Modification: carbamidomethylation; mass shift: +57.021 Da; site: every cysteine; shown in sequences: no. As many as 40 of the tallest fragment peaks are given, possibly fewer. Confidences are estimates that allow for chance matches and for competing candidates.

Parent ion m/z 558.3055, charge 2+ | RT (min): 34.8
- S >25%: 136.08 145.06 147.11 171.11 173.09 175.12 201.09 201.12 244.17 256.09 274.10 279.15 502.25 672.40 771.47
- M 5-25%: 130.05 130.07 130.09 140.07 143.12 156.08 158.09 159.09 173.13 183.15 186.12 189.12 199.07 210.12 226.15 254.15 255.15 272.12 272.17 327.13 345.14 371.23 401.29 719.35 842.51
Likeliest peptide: GSEAVDGVIIR
Confidence in the match: 0.99
Modifications: none | Elemental formula: C47H82N14O17 | Precursor mass error: -1.6 ppm | Intensity explained: 40% | Bond coverage: 6 of 10 | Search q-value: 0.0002 | Taxon: Equus caballus | Neutral mass: 1114.596 Da | Order taken from the database: G1-S2, D6-V8
Annotation: 175.12 -> y1, 401.29 -> y3, 672.40 -> y6, 771.47 -> y7, 842.51 -> y8, 145.06 -> b2, 274.10 -> b3, 345.14 -> b4, 158.09 -> y1-NH3, 256.09 -> b3-H2O, 327.13 -> b4-H2O, 272.12 -> internal VDG

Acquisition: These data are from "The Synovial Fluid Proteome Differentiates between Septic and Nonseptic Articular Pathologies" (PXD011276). Organism of origin: Equus caballus. Digested with trypsin. Acquired on Q Exactive.